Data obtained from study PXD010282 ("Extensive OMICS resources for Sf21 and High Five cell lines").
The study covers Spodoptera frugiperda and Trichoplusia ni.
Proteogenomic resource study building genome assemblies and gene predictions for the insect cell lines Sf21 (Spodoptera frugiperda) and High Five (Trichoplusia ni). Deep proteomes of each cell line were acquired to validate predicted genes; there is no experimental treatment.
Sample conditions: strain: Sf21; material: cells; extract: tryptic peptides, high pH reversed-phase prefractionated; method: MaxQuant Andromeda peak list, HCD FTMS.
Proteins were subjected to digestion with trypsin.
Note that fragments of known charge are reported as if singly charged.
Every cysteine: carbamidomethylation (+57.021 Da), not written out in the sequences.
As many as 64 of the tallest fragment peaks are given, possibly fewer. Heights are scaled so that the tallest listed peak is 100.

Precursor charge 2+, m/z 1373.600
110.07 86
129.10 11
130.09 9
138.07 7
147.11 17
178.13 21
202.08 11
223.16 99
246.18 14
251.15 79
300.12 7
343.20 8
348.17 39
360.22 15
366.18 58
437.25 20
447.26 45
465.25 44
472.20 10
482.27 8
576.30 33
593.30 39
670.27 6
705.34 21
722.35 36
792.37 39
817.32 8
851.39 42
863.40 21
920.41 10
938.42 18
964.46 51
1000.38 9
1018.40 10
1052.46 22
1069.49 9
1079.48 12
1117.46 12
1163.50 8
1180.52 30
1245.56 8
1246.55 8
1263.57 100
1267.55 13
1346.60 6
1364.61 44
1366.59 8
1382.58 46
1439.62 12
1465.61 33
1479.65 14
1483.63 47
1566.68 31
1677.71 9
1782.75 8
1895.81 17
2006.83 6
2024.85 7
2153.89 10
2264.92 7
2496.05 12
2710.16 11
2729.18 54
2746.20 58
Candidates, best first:
  HIDVQEESNQSDTPSDTASEESNVK (confidence 0.99)
Molecular formula: C109H172N32O51 | Calculated monoisotopic mass: 2745.1849 Da | Bonds covered: 22 of 24 | Neutral mass: 2745.185 Da
Assigned peaks: 110.07 -> H immonium, 129.10 -> y1-H2O, 130.09 -> y1-NH3, 147.11 -> y1, 202.08 -> SN internal, 223.16 -> a2, 246.18 -> y2, 251.15 -> b2, 300.12 -> PSD internal, 343.20 -> y3-NH3, 348.17 -> b3-H2O, 360.22 -> y3, 366.18 -> b3, 437.25 -> a4, 447.26 -> y4, 465.25 -> b4, 472.20 -> DVQE internal, 576.30 -> y5, 593.30 -> b5, 705.34 -> y6, 722.35 -> b6, 792.37 -> y7, 851.39 -> b7, 863.40 -> y8, 920.41 -> b8-H2O, 938.42 -> b8, 964.46 -> y9, 1052.46 -> b9, 1079.48 -> y10, 1163.50 -> b10-NH3, 1180.52 -> b10, 1245.56 -> y12-H2O, 1246.55 -> y12-NH3, 1263.57 -> y12, 1267.55 -> b11, 1346.60 -> y13-H2O, 1364.61 -> y13, 1382.58 -> b12, 1465.61 -> b13-H2O, 1479.65 -> y14, 1483.63 -> b13, 1566.68 -> y15, 1677.71 -> y16-NH3, 1782.75 -> b16, 1895.81 -> y18, 2006.83 -> y19-H2O, 2024.85 -> y19, 2153.89 -> y20, 2264.92 -> y21-NH3, 2496.05 -> y23, 2746.20 -> precursor